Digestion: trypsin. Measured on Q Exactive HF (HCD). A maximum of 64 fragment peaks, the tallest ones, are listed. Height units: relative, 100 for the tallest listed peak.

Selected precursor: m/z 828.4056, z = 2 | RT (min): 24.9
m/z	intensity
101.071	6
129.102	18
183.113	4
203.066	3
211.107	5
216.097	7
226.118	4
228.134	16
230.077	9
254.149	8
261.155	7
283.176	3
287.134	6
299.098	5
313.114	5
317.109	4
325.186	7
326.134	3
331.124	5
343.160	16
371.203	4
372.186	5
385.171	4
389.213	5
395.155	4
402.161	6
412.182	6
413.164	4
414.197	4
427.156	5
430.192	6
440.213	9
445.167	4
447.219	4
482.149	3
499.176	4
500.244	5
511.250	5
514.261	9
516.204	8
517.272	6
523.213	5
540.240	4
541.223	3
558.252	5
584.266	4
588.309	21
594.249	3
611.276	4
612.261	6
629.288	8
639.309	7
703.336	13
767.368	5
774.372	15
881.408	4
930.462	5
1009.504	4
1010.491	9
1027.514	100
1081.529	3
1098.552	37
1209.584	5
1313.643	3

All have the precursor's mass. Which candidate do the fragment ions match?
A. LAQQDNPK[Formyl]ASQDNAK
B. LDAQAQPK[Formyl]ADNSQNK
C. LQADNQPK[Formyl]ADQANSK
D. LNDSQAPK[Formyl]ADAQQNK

LNDSQAPK[Formyl]ADAQQNK (D). Matched b and y ions: 4 for A, 2 for B, 1 for C and 16 for D.

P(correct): 90%
Ion assignments: 1027.514 y9 | 1098.552 y10 | 588.309 y5 | 129.102 y1-H2O | 343.160 b3 | 228.134 b2 | 774.372 y7 | 703.336 y6 | 440.213 internal PK[Formyl]AD | 1010.491 y9-NH3 | 514.261 y9++ | 230.077 internal ND | 629.288 b6 | 254.149 internal PK[Formyl] | 325.186 internal APK[Formyl] | 639.309 internal PK[Formyl]ADAQ | 216.097 internal SQ | 261.155 y2 | 101.071 imm(Q) | 287.134 internal SQA | 517.272 y4 | 402.161 internal DSQA | 412.182 b4-H2O | 430.192 b4 | 612.261 b6-NH3 | 930.462 y8 | 372.186 y3-NH3 | 511.250 internal PK[Formyl]ADA | 500.244 y4-NH3 | 313.114 internal DSQ-H2O | 558.252 b5 | 389.213 y3 | 299.098 internal NDS-H2O | 331.124 internal DSQ | 211.107 b2-NH3 | 1209.584 y11-NH3 | 445.167 internal NDSQ | 371.203 y3-H2O | 540.240 b5-H2O | 317.109 internal NDS | 611.276 b6-H2O | 1009.504 y9-H2O | 414.197 internal K[Formyl]ADA | 413.164 b4-NH3 | 1313.643 y12 | 326.134 b3-NH3 | 203.066 internal DS | 541.223 b5-NH3 | 1081.529 y10-NH3